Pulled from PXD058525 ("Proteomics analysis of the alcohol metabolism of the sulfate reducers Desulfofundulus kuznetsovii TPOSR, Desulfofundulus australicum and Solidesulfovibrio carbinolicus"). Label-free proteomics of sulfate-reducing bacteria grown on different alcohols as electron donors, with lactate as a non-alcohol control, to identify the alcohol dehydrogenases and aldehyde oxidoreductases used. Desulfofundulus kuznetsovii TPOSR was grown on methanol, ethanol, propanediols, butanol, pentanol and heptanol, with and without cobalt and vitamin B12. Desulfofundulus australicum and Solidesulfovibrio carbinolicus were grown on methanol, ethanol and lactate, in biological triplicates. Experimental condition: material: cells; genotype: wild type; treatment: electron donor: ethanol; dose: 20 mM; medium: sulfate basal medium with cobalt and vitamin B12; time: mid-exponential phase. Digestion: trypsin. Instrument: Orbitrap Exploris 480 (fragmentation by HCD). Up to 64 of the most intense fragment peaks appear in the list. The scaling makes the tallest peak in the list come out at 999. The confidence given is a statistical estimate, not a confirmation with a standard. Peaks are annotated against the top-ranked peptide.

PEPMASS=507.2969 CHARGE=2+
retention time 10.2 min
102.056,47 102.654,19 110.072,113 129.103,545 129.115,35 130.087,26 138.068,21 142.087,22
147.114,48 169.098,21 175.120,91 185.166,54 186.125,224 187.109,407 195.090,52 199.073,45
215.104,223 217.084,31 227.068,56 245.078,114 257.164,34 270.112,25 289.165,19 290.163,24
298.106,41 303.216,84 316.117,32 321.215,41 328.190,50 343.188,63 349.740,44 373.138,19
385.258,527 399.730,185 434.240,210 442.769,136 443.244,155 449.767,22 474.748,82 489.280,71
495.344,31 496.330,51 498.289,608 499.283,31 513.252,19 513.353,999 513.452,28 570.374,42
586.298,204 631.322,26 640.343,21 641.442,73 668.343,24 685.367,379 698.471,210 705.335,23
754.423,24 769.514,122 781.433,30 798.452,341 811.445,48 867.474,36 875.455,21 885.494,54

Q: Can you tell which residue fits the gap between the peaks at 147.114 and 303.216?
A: A residue mass of 156.101, that of arginine (R), matches the observed gap of 156.102.

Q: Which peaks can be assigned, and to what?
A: y1 +K at 147.114 | y2 +R at 303.216 | y4 +PL at 513.353 | y6 +GK at 698.471 | y6^2 at 349.740 | y7 +A at 769.514 | y7^2 at 385.258 | y8^2 +D at 442.769 | b2 +ED at 245.078 | b3 +A at 316.117 | b4 +G at 373.138 | b8 at 867.474 | b8^2 at 434.240 | y1-H2O at 129.103 | y1-NH3 at 130.087 | y4-H2O at 495.344 | y4-NH3 at 496.330 | b2-H2O at 227.068 | b3-H2O at 298.106 | a1 at 102.056 | a2 at 217.084 | prec-H2O^2 at 498.289 | int(GK) at 186.125 | int(AGK) at 257.164 | imm(R) at 129.115

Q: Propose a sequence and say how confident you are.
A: EDAGKPLRK (confidence 90%)